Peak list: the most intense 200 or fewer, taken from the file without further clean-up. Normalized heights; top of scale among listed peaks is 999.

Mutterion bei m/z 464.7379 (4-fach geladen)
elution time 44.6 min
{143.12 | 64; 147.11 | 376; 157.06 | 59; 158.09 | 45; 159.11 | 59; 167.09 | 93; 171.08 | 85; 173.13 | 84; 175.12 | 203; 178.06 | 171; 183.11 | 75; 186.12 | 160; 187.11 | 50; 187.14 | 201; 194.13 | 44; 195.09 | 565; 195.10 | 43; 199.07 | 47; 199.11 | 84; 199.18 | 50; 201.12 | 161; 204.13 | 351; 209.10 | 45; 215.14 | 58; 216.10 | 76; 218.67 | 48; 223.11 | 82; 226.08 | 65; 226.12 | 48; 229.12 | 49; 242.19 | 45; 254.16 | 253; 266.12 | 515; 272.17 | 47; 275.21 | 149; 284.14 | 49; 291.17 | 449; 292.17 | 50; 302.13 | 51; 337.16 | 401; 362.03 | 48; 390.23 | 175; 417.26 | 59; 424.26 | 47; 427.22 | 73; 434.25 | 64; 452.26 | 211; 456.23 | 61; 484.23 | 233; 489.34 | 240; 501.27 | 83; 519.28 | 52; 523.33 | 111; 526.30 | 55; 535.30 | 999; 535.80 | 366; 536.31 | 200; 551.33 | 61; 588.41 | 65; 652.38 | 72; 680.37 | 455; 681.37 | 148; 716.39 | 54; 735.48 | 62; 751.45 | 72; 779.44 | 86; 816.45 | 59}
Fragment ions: 147.11 [y1], 167.09 [a2], 173.13 [int. TV-CO], 183.11 [int. TV-H2O], 186.12 [y2-H2O], 187.11 [y2-NH3], 195.09 [b2], 199.11 [int. PT], 201.12 [int. TV], 204.13 [y2], 209.10 [int. HA], 254.16 [int. PR], 266.12 [b3], 284.14 [b6-H2O^2], 291.17 [y3], 292.17 [y3 isotope], 337.16 [b4], 390.23 [y4], 427.22 [int. PTVE], 452.26 [int. PRPT], 456.23 [a5], 484.23 [b5], 501.27 [y5-H2O], 519.28 [y5], 526.30 [y10-H2O^2], 535.30 [y10^2], 535.80 [y10^2 isotope], 536.31 [y10^2 2nd isotope], 551.33 [int. PRPTV], 680.37 [int. PRPTVE], 681.37 [int. PRPTVE isotope], 816.45 [y8]
Call: GHAAFTSDPRPTVEVSGK
Confidence: very high
Monoisotopic mass: 1854.9224 Da; Precursor error: +0.0 ppm; Bonds covered: 11 of 17; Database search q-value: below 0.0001; Observed mass: 1854.922 Da; Residues whose order the peaks leave open: G1-H2, T6-D8, P9-R10, P11-V13

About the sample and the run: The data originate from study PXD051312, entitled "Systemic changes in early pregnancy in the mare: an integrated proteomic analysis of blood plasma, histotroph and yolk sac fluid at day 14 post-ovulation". Sample organism: Equus caballus. Digestion protease: trypsin. Spectra were acquired by HCD fragmentation.